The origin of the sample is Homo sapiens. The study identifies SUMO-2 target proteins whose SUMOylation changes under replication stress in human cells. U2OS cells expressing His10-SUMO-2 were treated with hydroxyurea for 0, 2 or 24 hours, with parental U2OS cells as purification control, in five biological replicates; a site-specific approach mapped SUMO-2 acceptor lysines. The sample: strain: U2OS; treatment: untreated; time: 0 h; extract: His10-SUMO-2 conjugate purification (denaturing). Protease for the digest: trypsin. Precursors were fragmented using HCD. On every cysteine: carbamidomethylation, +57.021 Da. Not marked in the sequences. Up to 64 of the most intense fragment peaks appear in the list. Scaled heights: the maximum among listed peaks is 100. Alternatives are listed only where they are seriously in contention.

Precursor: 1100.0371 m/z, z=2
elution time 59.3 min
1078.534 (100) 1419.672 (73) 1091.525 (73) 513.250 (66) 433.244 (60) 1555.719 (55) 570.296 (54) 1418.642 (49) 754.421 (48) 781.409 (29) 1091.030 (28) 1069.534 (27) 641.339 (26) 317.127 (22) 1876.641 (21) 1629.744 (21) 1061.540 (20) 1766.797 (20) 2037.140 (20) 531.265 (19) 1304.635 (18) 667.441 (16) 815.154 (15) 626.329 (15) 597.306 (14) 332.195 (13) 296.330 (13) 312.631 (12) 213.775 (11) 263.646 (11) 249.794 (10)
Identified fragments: 332.20 y_3, 433.24 y_4, 570.30 y_5, 641.34 y_6, 754.42 y_7, 1061.54 y_10, 1304.64 y_12, 1418.64 y_13, 1555.72 y_14, 317.13 b_2, 531.27 b_4, 781.41 b_6, 1629.74 b_14, 1766.80 b_15, 513.25 b_4-H2O, 626.33 b_5-H2O, 1091.03 prec-H2O(2+), 1091.53 prec-NH3(2+)
Putative peptide: [Carbamyl]-LCLTLHNNEGSYLAHTQGK
Confidence in the match: 0.99
Not ruled out: none found
Modifications: carbamylation on the N-terminus
Elemental formula: C93H147N29O31S
Mass error: +2.6 ppm
Bonds covered: 11 of 18
Source protein: Splicing factor 3A subunit 2 (SF3A2, Q15428)
Organism: Homo sapiens
Precursor neutral mass: 2198.060 Da
Residues whose order the peaks leave open: L1-C2, L3-T4, N8-E9, G10-Y12, Q17-K19